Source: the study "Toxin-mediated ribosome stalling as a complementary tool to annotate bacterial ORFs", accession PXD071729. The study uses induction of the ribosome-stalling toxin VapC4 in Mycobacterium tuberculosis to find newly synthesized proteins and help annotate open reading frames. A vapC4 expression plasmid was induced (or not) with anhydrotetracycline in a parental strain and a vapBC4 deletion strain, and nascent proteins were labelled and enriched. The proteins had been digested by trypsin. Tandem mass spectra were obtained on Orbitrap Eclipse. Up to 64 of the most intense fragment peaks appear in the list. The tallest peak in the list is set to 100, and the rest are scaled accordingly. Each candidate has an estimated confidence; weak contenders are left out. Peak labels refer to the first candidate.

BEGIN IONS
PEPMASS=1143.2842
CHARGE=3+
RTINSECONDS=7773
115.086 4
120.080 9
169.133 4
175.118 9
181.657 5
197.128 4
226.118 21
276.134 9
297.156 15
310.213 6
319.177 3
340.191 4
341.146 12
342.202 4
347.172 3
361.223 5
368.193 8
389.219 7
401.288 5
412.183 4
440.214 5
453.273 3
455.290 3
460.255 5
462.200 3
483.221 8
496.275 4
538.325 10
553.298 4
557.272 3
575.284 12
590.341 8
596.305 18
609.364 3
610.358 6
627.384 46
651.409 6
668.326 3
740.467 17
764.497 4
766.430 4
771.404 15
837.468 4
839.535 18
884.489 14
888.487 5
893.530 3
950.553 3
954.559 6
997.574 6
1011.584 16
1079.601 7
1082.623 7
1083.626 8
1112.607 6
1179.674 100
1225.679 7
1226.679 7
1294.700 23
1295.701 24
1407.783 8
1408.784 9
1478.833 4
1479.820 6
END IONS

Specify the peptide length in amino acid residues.
Residues: 33.

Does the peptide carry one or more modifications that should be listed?
No, there is none to report.

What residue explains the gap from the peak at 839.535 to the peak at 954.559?
A gap of 115.024 fits aspartate (D), residue mass 115.027.

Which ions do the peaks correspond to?
120.080 = Imm-F; 169.133 = PV-CO internal; 175.118 = y1; 197.128 = PV internal; 226.118 = PQ internal; 276.134 = b3; 297.156 = PQA internal; 310.213 = PVI internal; 341.146 = DPQ internal; 342.202 = ILD internal; 361.223 = a4; 368.193 = PQAA internal; 389.219 = b4; 401.288 = y3; 412.183 = ADPQ internal; 440.214 = PAGDV internal; 453.273 = LPEL internal; 455.290 = ILDL internal; 460.255 = b5; 538.325 = PVILD internal; 553.298 = PAGDVL internal; 557.272 = b6-H2O; 575.284 = b6; 590.341 = y11^2; 596.305 = PQAALD internal; 610.358 = y5-NH3; 627.384 = y5; 651.409 = PVILDL internal; 740.467 = y6; 766.430 = y15-H2O^2; 771.404 = b8; 839.535 = y7; 884.489 = b9; 954.559 = y8; 997.574 = b10; 1011.584 = y9; 1082.623 = y10; 1083.626 = y10 isotope; 1112.607 = b11; 1179.674 = y11; 1225.679 = b12; 1226.679 = b12 isotope; 1294.700 = y12; 1295.701 = y12 isotope; 1407.783 = y13; 1408.784 = y13 isotope; 1478.833 = y14

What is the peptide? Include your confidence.
#1 AGFIADPVILDLIEADPQAALDPAGDVLPELIR	0.99

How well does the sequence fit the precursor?
We calculate m/z 1143.2835, so the error is +0.6 ppm.

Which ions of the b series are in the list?
b3, b4, b5, b6, b8, b9, b10, b11 and b12.